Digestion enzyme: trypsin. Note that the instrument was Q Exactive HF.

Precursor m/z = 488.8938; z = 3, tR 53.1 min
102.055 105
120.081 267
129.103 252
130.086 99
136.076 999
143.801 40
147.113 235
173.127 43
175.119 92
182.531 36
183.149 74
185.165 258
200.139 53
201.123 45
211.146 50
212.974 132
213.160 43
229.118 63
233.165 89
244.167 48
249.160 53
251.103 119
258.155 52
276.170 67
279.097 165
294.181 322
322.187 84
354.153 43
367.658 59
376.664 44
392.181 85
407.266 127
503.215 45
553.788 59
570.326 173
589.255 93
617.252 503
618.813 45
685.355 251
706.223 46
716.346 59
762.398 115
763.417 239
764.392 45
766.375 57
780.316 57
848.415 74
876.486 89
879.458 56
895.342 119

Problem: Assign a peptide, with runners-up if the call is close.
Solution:
1) TRDDEYDYLFK [99%]

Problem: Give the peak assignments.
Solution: 147.11 [y1], 294.18 [y2], 407.27 [y3], 570.33 [y4], 685.36 [y5], 848.42 [y6], 258.16 [b2], 617.25 [b5], 780.32 [b6], 895.34 [b7], 129.10 [y1-H2O], 130.09 [y1-NH3], 276.17 [y2-H2O], 589.26 [a5], 251.10 [internal YD-CO], 279.10 [internal YD], 392.18 [internal DYL], 102.06 [immonium E], 120.08 [immonium F], 136.08 [immonium Y]